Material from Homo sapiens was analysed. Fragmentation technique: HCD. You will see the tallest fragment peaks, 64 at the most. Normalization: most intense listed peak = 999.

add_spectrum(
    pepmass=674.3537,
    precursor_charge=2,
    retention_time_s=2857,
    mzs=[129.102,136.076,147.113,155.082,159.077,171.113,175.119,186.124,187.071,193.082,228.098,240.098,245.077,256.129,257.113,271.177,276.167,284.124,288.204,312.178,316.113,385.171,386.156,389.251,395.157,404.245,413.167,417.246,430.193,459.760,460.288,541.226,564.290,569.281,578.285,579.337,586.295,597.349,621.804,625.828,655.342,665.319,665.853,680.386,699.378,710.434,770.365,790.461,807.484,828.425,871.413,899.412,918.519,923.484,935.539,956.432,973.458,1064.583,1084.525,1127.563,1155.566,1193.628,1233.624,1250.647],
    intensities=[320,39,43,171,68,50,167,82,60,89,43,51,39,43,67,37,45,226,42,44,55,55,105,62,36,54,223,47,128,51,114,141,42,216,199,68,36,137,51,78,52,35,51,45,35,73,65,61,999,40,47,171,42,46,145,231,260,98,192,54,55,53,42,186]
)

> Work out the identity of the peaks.
175.119 [y1]; 276.167 [y2]; 389.251 [y3]; 460.288 [y4]; 597.349 [y5]; 710.434 [y6]; 807.484 [y7]; 404.245 [y7^2]; 935.539 [y8]; 1064.583 [y9]; 1193.628 [y10]; 1250.647 [y11]; 625.828 [y11^2]; 155.082 [b2]; 284.124 [b3]; 413.167 [b4]; 541.226 [b5]; 579.337 [y5-18]; 790.461 [y7-17]; 918.519 [y8-17]; 459.760 [y8-17^2]; 1233.624 [y11-17]; 395.157 [b4-18]; 256.129 [a3]; 385.171 [a4]; 159.077 [int GE-28]; 187.071 [int GE]; 316.113 [int GEQ[+0.9840]]

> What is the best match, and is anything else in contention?
PGEQ[+0.9840]QPLHALTR (confident, 99%)

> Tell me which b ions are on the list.
b2, b3, b4 and b5.

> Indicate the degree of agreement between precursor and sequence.
The calculated value is m/z 674.3544, and the resulting error is -1.1 ppm.

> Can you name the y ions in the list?
y1, y2, y3, y4, y5, y6, y7, y8, y9, y10 and y11.

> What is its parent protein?
Insulin-like growth factor-binding protein 1 (IGFBP1, P08833), residues 88 to 99.